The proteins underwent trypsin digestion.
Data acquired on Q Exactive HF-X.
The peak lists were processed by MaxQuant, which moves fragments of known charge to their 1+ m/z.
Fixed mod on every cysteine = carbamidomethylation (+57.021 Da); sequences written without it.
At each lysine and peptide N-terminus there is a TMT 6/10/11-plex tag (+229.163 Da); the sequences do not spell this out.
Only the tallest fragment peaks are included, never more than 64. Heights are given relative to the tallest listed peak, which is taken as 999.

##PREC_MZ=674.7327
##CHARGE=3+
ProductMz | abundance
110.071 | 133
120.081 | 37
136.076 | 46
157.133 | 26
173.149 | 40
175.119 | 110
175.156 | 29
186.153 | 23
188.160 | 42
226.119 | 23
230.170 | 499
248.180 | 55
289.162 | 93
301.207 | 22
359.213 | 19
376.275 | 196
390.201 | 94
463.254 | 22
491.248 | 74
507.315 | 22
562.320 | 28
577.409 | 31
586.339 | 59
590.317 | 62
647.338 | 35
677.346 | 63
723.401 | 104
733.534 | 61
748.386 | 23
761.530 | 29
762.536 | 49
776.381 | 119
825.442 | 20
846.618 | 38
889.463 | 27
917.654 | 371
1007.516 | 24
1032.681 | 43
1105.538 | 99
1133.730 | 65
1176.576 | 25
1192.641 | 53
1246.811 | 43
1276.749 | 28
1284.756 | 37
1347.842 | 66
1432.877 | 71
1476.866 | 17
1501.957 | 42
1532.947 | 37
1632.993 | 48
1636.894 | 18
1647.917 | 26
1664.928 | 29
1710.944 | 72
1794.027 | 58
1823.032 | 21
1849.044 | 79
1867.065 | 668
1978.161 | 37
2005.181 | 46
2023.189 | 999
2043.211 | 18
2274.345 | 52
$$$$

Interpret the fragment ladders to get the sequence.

The neutral mass of the precursor (m/z 674.7327, 3+) is 2021.176 Da.

The y-ion series, read from the C-terminus, with a start of 19.018 (water plus a proton):
y1 376.275: +357.257 = K(+229.16)
y2 733.534: +357.259 = K(+229.16)
y3 846.618: +113.084 = L/I
y4 917.654: +71.036 = A
y5 1032.681: +115.027 = D
y6 1133.730: +101.049 = T
y7 1246.811: +113.081 = L/I
y? 1432.877: +186.066 = a mass that would fit W, or A + D, or E + G
y? 1632.993: +200.116 = a mass that would fit L/I + S, or T + V
From: last y ion; to: whole peptide (MH+); difference: 389.19 = C(+57.02) with the terminal +229.16

We read the b series from the N-terminus, starting from a proton (1.007):
b1 390.201: +389.194 = C(+57.02) with the terminal +229.16
b2 491.248: +101.047 = T
b3 590.317: +99.069 = V
b4 647.338: +57.021 = G
b5 776.381: +129.043 = E
b6 889.463: +113.082 = L/I
b8 1105.538: +216.075 = a mass that would fit D + T, or E + S
b9 1176.576: +71.038 = A
Taking water and the last b ion from MH+ leaves 827.60 = residues left unassigned

The peptide that matches is CTVGEITDALKK, with a calculated mass of 2021.180 Da. The mass differences alone cannot distinguish L from I.

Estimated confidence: 0.99
Matched peaks:
ion	m/z
intact tag	230.170
y1	376.275
b1	390.201
a2	463.254
b2	491.248
a3	562.320
b3	590.317
b4	647.338
y2	733.534
a5	748.386
b5	776.381
y3	846.618
b6	889.463
y4	917.654
y5	1032.681
b8	1105.538
y6	1133.730
b9	1176.576
y7	1246.811
y9	1432.877
y11	1632.993